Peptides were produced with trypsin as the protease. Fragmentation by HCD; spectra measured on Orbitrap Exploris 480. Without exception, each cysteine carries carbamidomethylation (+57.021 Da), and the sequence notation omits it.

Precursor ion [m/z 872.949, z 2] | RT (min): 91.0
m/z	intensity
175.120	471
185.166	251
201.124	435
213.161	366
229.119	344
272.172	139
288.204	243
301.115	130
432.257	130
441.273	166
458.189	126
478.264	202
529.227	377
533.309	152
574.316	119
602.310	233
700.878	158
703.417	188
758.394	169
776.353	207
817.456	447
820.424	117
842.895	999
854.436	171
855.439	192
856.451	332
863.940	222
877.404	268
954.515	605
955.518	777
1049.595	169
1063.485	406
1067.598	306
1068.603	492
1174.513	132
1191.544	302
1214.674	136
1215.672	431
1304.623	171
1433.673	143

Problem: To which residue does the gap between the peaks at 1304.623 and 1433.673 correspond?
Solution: Here the gap is 129.050, a match for glutamate (E) with its residue mass of 129.043.

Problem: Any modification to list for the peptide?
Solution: No modification to report.

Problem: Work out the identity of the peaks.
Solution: 175.120: y1 +R; 776.353: y7; 877.404: y8 +T; 1063.485: y9 +W; 1191.544: y10 +Q; 1304.623: y11 +I; 1433.673: y12 +E; 213.161: b2 +LV; 441.273: b4 +VE; 1174.513: y10-NH3; 185.166: a2; 863.940: p-H2O++

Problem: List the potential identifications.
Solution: LVVEIQWTGEDQTAR
Estimated probability: 0.99
Alternative assignments: none
Likely interfering peptide: DIDNAFLHNGITSGLR, charge 2, m/z 871.95; its peaks: 229.119: b2; 288.204: y2; 432.257: y4; 458.189: b4; 529.227: b5; 533.309: y5; 703.417: y7; 817.456: y8; 954.515: y9; 1067.598: y10; 1214.674: y11